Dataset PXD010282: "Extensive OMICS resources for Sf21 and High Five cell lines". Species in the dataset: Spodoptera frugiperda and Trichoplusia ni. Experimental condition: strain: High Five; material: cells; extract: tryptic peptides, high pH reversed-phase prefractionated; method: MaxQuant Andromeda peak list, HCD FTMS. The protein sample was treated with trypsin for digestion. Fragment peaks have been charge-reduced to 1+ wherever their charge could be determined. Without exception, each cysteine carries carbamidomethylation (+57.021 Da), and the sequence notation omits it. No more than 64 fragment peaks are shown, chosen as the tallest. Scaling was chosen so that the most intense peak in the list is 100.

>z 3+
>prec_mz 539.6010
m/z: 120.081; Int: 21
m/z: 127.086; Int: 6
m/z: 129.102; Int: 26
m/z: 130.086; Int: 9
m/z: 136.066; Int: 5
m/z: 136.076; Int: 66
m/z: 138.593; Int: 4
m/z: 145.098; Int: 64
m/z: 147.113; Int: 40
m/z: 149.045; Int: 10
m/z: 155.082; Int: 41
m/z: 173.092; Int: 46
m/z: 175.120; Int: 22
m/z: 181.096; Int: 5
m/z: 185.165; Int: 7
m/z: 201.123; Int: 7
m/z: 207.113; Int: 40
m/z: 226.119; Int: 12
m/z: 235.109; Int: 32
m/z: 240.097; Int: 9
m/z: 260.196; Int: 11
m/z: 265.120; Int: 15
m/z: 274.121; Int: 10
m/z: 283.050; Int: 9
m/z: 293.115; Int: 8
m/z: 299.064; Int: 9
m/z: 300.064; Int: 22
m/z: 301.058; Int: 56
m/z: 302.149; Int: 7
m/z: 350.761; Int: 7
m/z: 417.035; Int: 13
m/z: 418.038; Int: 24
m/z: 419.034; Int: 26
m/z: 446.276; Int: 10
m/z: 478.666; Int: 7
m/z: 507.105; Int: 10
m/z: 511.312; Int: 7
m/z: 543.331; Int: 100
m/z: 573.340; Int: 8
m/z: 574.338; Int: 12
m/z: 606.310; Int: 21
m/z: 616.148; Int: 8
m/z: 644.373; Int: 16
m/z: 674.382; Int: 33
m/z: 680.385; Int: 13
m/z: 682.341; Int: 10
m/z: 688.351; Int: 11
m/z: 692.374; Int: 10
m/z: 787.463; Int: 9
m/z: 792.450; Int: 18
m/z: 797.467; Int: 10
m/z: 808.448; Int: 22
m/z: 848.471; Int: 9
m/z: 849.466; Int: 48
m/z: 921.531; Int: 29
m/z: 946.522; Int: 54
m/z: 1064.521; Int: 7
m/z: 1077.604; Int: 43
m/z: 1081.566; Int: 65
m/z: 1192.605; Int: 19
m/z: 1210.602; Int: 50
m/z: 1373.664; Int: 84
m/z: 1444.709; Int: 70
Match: ATAYECLQHPWLK, secure, 99%
Modified residues: only the fixed ones | Theoretical neutral mass: 1615.7817 Da | Mass error: -0.3 ppm | Matched intensity: 59% | Backbone bonds with an ion: 11 of 12 | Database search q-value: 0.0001 | Measured neutral mass: 1615.781 Da | Residues whose order the peaks leave open: A1-T2
Interpreted peaks: {"543.331": "y4", "1373.664": "y10", "1444.709": "y11", "136.076": "imm(Y)", "1081.566": "y8", "145.098": "a2", "1210.602": "y9", "173.092": "b2", "155.082": "b2-18", "207.113": "int AY-28", "147.113": "y1", "235.109": "int AY", "921.531": "y7", "129.102": "y1-18", "808.448": "y6", "1192.605": "y9-18", "265.120": "int YE-28", "680.385": "y5", "226.119": "b3-18", "260.196": "y2", "274.121": "int CL", "446.276": "y3", "130.086": "y1-17", "293.115": "int YE", "1064.521": "y8-17"}